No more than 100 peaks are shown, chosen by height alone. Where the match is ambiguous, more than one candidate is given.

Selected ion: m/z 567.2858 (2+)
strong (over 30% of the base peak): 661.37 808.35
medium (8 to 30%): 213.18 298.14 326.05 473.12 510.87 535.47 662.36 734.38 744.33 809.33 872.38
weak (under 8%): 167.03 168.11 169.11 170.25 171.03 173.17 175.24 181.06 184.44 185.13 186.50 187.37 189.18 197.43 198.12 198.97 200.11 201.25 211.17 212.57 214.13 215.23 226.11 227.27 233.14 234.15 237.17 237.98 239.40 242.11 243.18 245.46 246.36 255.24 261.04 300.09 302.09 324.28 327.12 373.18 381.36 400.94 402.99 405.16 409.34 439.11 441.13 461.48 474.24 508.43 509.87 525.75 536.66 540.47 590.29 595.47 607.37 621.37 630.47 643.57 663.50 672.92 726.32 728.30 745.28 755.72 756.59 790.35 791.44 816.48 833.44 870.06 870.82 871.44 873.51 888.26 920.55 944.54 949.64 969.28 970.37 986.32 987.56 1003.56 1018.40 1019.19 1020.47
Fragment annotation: -
Proposed peptides: not identified
Precursor neutral mass: 1132.557 Da

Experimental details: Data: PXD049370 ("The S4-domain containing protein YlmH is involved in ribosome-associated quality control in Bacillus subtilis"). The sample derives from Bacillus subtilis subsp. subtilis str. 168. Sample details: strain: 168; material: cells; medium: LB; extract: anti-FLAG affinity pull-down, in-gel tryptic digest. Peptides were generated by digestion with trypsin. These spectra were measured on Q Exactive Plus. The fragment scans are low resolution (about ±0.5 m/z).